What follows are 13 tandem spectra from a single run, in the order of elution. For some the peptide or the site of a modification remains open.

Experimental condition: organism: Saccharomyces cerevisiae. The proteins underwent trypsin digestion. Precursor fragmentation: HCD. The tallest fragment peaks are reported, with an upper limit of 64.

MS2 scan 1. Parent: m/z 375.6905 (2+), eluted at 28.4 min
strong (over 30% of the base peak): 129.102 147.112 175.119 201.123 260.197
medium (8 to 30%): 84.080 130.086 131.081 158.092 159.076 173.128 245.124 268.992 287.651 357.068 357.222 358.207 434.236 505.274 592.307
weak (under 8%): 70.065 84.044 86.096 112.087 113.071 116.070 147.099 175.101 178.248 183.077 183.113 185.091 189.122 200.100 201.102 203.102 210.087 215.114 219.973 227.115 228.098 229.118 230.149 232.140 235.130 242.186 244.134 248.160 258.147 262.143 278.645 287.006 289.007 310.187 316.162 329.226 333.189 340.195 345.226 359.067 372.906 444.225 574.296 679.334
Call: ASSATTGR
Certainty: firm
Elemental formula: C28H51N11O13 | Monoisotopic mass: 749.3668 Da | Bond coverage: 7 of 7 | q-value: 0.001
Matched peaks:
ion	m/z
Imm-R-NH3	112.087
a2+	131.081
y1-NH3+	158.092
b2+	159.076
y1+	175.119
y2-NH3+	215.114
b3-H2O+	228.098
y2+	232.140
y5-H2O++	244.134
y6-H2O++	287.651
y3-NH3+	316.162
y3+	333.189
y4+	434.236
y5+	505.274
y6-H2O+	574.296
y6+	592.307
y7+	679.334

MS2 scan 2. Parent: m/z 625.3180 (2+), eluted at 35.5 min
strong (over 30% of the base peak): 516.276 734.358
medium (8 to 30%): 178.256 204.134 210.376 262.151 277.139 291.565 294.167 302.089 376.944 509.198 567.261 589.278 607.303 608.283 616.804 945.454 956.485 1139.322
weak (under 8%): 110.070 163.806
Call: HRPEVDPNTGK
Certainty: good
Elemental formula: C52H84N18O18 | Monoisotopic mass: 1248.6211 Da | Bond coverage: 4 of 10 | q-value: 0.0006
Matched peaks:
ion	m/z
Imm-H	110.070
y2+	204.134
b2-NH3+	277.139
b2+	294.167
y5+	516.276
precursor-NH3++	616.804
b6+	734.358
b8+	945.454

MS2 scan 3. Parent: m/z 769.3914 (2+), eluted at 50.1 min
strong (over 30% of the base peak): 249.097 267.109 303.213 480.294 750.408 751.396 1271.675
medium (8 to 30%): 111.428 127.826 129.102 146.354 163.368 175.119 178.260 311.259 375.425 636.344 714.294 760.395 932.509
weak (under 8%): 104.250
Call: EHPEIESVHPHVK
Certainty: good
Elemental formula: C68H104N20O21 | Monoisotopic mass: 1536.7685 Da | Bond coverage: 3 of 12 | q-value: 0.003
Matched peaks:
ion	m/z
y1-H2O+	129.102
b2-H2O+	249.097
b2+	267.109
y4+	480.294
y11++	636.344
precursor-H2O++	760.395
y8+	932.509
y11+	1271.675

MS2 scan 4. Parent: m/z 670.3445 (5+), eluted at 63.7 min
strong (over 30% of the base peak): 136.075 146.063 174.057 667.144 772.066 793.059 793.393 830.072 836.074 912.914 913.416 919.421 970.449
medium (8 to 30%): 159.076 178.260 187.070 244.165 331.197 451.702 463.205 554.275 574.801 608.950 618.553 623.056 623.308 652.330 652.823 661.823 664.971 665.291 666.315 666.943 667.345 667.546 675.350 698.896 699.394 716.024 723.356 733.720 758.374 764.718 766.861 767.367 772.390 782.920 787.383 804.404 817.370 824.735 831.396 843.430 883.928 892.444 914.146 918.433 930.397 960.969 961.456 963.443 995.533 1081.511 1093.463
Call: QQSHQPQVLHHQTSLKPIQNVDEGC[+71.0371]ISPK
Certainty: tentative
Matched peaks:
ion	m/z
y2+	244.165
y3+	331.197
y8-NH3++	451.702
b4-H2O+	463.205
precursor-NH3^5	666.943
precursor-NH3^5 13C	667.144
precursor-NH3^5 13C2	667.345
precursor-NH3^5 13C3	667.546
y6+	675.350
b13-NH3++	766.861
b13-NH3++ 13C	767.367
y7+	804.404
b7-NH3+	817.370
y8+	919.421

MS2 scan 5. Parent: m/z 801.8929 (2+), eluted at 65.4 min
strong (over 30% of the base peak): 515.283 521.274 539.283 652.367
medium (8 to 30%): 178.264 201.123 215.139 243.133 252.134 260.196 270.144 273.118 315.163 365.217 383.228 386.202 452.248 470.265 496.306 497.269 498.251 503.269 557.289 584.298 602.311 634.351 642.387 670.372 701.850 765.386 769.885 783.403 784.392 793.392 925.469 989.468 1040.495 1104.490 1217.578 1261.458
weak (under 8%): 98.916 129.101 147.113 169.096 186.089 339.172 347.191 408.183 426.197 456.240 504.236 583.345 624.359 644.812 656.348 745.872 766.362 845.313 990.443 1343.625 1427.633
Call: ISNALDGSHSVM[+15.9949]DLK
Certainty: good
Elemental formula: C66H111N19O25S | Monoisotopic mass: 1601.7719 Da | Bond coverage: 7 of 14 | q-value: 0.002
Matched peaks:
ion	m/z
y1-H2O+	129.101
y1+	147.113
b2+	201.123
y2+	260.196
b3+	315.163
b4+	386.202
y12++	644.812
y9-CH4SO+	925.469
y9+	989.468
y10-CH4SO+	1040.495
y10+	1104.490
y11+	1217.578

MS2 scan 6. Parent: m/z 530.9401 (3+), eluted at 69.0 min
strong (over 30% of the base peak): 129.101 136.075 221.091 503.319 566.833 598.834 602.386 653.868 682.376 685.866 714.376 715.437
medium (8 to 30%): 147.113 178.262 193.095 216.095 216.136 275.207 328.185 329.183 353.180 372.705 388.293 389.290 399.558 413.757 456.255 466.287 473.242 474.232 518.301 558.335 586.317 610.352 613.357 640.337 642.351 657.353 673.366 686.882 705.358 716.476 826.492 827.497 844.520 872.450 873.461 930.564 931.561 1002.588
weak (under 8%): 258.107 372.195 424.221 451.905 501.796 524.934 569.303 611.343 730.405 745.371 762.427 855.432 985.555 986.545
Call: YGSSPM[+15.9949]INLRPPSR
Certainty: good
Elemental formula: C68H111N21O21S | Monoisotopic mass: 1589.7984 Da | Bond coverage: 5 of 13 | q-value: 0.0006
Matched peaks:
ion	m/z
Imm-Y	136.075
a2+	193.095
b2+	221.091
y4+	456.255
precursor-H2O+++	524.934
y10-CH4SO++	566.833
y10++	598.834
y11-CH4SO++	610.352
y11++	642.351
y12-CH4SO++	653.868
y13-CH4SO++	682.376
y12++	685.866
y13++	714.376

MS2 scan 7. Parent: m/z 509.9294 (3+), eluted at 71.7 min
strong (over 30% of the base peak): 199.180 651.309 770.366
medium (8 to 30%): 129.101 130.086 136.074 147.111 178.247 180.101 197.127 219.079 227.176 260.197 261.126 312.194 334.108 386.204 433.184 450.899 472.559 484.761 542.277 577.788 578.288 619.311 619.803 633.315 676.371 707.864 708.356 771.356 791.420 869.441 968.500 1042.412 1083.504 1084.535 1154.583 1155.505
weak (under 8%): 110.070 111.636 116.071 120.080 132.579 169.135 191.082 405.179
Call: LLM[+15.9949]ADVVHDEELK
Certainty: firm
Elemental formula: C66H110N16O23S | Monoisotopic mass: 1526.7650 Da | Bond coverage: 9 of 12 | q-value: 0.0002
Matched peaks:
ion	m/z
Imm-H	110.070
y1-NH3+	130.086
y1+	147.111
a2+	199.180
internal M[+15.9949]A	219.079
b2+	227.176
y2+	260.197
internal LM[+15.9949]	261.126
internal M[+15.9949]AD	334.108
y8++	484.761
y9++	542.277
y10++	577.788
y10++ 13C	578.288
y11-CH4SO++	619.311
y5+	633.315
y11++	651.309
y6+	770.366
y7+	869.441
y8+	968.500
y10+	1154.583

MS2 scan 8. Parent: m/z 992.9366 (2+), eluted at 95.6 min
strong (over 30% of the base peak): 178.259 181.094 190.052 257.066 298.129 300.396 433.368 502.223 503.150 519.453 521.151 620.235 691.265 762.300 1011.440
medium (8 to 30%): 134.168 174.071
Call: [+42.0106]-M[+15.9949]DSEVAALVIDNGSGM[+15.9949]C[+71.0371]K
Certainty: good
Matched peaks:
ion	m/z
b1+	190.052
b4-H2O+	503.150
b4+	521.151
b5+	620.235
b6+	691.265
b7+	762.300
y9+	1011.440

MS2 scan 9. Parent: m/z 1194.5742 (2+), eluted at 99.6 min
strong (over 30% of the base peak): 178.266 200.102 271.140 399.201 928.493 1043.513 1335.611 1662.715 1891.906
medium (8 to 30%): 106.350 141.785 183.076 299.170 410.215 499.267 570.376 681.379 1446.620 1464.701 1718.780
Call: AQAQVEVAQQEYDYYNDLLK
Certainty: good
Elemental formula: C106H158N26O37 | Monoisotopic mass: 2387.1281 Da | Bond coverage: 6 of 19 | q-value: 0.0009
Matched peaks:
ion	m/z
b2-NH3+	183.076
b2+	200.102
b3+	271.140
internal AQV	299.170
b4+	399.201
y7+	928.493
y8+	1043.513
y10+	1335.611
y11-NH3+	1446.620

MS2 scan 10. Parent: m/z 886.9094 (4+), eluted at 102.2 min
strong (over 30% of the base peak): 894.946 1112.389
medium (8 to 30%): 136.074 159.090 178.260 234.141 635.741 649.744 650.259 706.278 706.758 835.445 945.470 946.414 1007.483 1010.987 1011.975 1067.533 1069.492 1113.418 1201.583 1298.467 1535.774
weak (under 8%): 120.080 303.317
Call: DM[+15.9949]GGRDEGYDWLIMTPGVGLDDKGDALGQQYR
Certainty: good
Elemental formula: C151H230N42O53S2 | Monoisotopic mass: 3543.6035 Da | Bond coverage: 9 of 31 | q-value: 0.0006
Matched peaks:
ion	m/z
Imm-Y	136.074
Imm-W	159.090
b11++	649.744
b12++	706.278
y7+	835.445
y17++	894.946
y18++	945.470
y9+	1007.483
y19++	1010.987
y20++	1067.533
b10+	1112.389
b11+	1298.467
y14+	1535.774

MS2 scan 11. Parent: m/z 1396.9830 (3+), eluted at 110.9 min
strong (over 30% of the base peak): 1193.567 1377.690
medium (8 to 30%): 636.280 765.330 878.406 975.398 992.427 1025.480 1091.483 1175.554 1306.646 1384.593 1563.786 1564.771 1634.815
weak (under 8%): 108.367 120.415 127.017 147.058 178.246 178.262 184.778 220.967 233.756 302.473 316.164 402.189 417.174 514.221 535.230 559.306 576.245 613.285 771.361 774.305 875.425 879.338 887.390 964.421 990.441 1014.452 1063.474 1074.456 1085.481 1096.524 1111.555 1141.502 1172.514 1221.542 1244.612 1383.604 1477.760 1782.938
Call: SSNLC[+71.0371]C[+71.0371]EIVEYSAPDETAVC[+71.0371]NLASVALPAFIETSEDGK
Certainty: good
Matched peaks:
ion	m/z
internal PAF	316.164
y5+	535.230
b5+	576.245
internal PDETAV	613.285
y6+	636.280
y7+	765.330
y8+	878.406
b7+	879.338
a8+	964.421
b8-NH3+	975.398
b8+	992.427
y9+	1025.480
b9-NH3+	1074.456
b9+	1091.483
y10+	1096.524
y11-H2O+	1175.554
y11+	1193.567
y12+	1306.646
y13+	1377.690
b11+	1383.604
y15+	1563.786
y16+	1634.815

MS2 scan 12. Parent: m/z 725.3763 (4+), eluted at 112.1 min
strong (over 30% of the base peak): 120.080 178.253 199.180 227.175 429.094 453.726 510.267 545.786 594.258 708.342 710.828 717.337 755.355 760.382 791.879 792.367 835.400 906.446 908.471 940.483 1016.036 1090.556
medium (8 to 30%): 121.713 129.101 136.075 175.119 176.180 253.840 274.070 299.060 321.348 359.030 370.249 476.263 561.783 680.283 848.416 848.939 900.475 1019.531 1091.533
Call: NDNHIIQAIALLDQLDKDINTFAM[+15.9949]R
Certainty: good
Elemental formula: C125H204N36O41S | Monoisotopic mass: 2897.4705 Da | Bond coverage: 10 of 24 | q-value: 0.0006
Matched peaks:
ion	m/z
Imm-F	120.080
y1+	175.119
internal II-CO	199.180
internal II	227.175
b8++	453.726
y4-CH4SO+	476.263
b9++	510.267
b10++	545.786
b5+	594.258
y6+	755.355
y13++	791.879
b7+	835.400
y14++	848.416
b8+	906.446
y16++	940.483
b18++	1016.036
b9+	1019.531
b10+	1090.556

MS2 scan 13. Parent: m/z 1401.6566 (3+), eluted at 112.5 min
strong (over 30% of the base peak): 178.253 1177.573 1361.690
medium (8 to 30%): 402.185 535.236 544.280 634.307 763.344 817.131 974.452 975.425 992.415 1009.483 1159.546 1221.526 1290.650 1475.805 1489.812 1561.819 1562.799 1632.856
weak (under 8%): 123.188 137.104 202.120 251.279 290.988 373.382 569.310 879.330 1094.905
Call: SSNLC[+71.0371]C[+71.0371]EIVEYSSPDETAVC[+71.0371]NLASIALPAFVEVSEDGK
Certainty: good
Matched peaks:
ion	m/z
y5+	535.236
internal PAFVE	544.280
y6+	634.307
y7+	763.344
b7+	879.330
b8+	992.415
y9+	1009.483
y11-H2O+	1159.546
y11+	1177.573
y12+	1290.650
y13+	1361.690
y15+	1561.819
y16+	1632.856